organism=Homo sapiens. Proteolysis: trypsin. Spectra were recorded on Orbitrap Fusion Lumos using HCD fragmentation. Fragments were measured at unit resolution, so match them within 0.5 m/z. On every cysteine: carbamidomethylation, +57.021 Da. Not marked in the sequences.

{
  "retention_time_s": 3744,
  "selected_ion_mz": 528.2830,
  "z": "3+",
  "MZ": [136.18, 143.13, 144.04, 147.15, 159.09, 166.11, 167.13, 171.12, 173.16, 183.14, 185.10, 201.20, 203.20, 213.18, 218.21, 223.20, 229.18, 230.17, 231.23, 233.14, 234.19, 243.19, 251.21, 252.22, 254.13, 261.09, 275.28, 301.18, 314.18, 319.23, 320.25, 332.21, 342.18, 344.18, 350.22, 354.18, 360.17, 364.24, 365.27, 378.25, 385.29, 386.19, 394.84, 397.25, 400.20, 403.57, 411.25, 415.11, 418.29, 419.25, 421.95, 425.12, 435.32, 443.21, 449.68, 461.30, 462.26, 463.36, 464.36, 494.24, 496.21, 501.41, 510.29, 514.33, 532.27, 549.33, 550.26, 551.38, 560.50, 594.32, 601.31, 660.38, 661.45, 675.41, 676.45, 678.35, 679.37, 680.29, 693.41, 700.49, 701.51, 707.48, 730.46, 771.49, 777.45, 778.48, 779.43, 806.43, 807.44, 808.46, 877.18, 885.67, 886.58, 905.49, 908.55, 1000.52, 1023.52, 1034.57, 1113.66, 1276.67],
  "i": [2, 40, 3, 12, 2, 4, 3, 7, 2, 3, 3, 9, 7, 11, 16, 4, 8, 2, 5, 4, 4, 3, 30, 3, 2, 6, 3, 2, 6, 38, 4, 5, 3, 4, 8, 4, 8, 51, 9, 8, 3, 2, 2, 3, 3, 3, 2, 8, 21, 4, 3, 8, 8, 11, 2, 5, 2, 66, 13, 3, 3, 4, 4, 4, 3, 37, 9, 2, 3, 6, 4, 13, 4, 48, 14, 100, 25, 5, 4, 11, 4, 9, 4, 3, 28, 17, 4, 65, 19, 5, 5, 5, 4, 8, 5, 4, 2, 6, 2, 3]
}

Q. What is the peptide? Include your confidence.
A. IHIVPDMVEMVTAK
Confidence in the match: near certain
Not ruled out: none in contention

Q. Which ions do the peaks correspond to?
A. y1 at 147.15 | y2 at 218.21 | y3 at 319.23 | y4 at 418.29 | y5 at 549.33 | y6 at 678.35 | y7 at 777.45 | y8 at 908.55 | y9 at 1023.52 | b2 at 251.21 | b3 at 364.24 | b4 at 463.36 | b5 at 560.50 | b6 at 675.41 | b7 at 806.43 | b8 at 905.49 | b9 at 1034.57 | y2-NH3 at 201.20 | y3-H2O at 301.18 | y6-H2O at 660.38 | b2-H2O at 233.14 | a2 at 223.20 | b3 13C at 365.27 | y4 13C at 419.25 | b4 13C at 464.36 | y5 13C at 550.26 | y6-H2O 13C at 661.45 | b6 13C at 676.45 | y6 13C at 679.37 | y7 13C at 778.48 | b7 13C at 807.44

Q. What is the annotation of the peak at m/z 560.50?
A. Identity of m/z 560.50: b5 - the first 5 residues (IHIVP), charge 1+.